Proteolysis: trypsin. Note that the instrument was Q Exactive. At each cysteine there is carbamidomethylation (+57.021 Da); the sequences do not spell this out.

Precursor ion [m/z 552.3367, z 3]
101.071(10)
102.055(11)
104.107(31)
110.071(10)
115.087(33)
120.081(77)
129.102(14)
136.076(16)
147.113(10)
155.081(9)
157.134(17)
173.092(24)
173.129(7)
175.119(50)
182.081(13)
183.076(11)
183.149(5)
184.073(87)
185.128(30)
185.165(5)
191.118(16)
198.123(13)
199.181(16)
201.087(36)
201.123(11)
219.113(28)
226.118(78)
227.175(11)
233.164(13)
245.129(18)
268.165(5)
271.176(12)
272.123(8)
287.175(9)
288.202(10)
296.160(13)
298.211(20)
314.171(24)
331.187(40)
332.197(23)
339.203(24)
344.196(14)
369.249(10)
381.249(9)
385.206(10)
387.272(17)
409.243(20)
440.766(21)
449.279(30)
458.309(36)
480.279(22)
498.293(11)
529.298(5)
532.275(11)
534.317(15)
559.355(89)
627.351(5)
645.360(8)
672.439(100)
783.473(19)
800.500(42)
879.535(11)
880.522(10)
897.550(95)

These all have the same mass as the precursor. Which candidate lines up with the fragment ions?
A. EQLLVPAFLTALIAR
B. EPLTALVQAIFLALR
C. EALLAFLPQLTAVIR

Option C.

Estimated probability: 99%
Explained peaks:
672.44 y6
897.55 y8
559.36 y5
226.12 PQ internal
120.08 immonium F
175.12 y1
800.50 y7
201.09 b2
458.31 y4
449.28 y8^2
185.13 AL internal
219.11 AF internal
314.17 b3
339.20 LPQ internal
173.09 a2
332.20 LAF internal
480.28 b5-H2O
440.77 y8-NH3^2
409.24 b4-H2O
298.21 ALL internal
783.47 y7-NH3
387.27 y3
157.13 AL-CO internal
191.12 AF-CO internal
199.18 LL-CO internal
198.12 PQ-CO internal
296.16 b3-H2O
271.18 y2-NH3
227.18 LL internal
183.08 b2-H2O
879.54 y8-H2O
102.06 a1
498.29 b5
880.52 y8-NH3
101.07 immonium Q
369.25 ALLA internal
288.20 y2
645.36 b6
627.35 b6-H2O